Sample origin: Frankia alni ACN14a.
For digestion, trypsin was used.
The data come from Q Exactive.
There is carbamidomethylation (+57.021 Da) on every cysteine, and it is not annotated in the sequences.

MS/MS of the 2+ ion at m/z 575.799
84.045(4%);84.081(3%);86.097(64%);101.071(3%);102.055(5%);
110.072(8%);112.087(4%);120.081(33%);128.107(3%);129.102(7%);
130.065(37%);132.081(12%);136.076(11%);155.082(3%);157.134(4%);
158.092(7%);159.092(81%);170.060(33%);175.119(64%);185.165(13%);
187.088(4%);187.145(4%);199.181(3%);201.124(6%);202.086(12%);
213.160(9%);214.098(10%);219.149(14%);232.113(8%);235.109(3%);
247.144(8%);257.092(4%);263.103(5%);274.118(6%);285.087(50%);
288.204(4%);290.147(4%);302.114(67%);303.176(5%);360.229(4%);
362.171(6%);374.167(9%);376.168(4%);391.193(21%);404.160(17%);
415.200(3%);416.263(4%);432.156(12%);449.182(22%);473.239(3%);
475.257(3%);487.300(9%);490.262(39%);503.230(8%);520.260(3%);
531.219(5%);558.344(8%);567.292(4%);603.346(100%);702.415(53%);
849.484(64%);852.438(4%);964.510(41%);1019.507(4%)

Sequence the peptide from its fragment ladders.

The precursor's neutral mass is 1149.583 Da, given m/z 575.799 and charge 2+.

Reading the y ions from the C-terminus, with water plus a proton (19.018) as the start:
y1 175.119: +156.101 = R
y2 290.147: +115.028 = D
y3 391.193: +101.046 = T
y4 490.262: +99.069 = V
y5 603.346: +113.084 = L/I
y6 702.415: +99.069 = V
y7 849.484: +147.069 = F
y8 964.510: +115.026 = D
Difference between MH+ and the last y ion: 186.08 = W

b series, N-terminal end first, starting from the mass of a proton (1.007):
b2 302.114: +301.107 = a gap (could be D + W, in either order)
b3 449.182: +147.068 = F

Calculated mass 1149.582 Da; matched peptide WDFVLVTDR. Note that the steps do not separate L from I.

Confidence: 99%
Ions assigned: imm. L/I (86.097) | imm. R-NH3 (112.087) | imm. F (120.081) | y1-NH3 (158.092) | imm. W (159.092) | y1 (175.119) | int VL-CO (185.165) | int VT (201.124) | int VL (213.160) | int FV-CO (219.149) | int DF-CO (235.109) | int FV (247.144) | int DF (263.103) | a2 (274.118) | y2 (290.147) | b2 (302.114) | int FVL (360.229) | int DFV (362.171) | y3-NH3 (374.167) | y3 (391.193) | b3 (449.182) | y4-NH3 (473.239) | int DFVL (475.257) | y4 (490.262) | y5 (603.346) | y6 (702.415) | y7 (849.484) | y8 (964.510)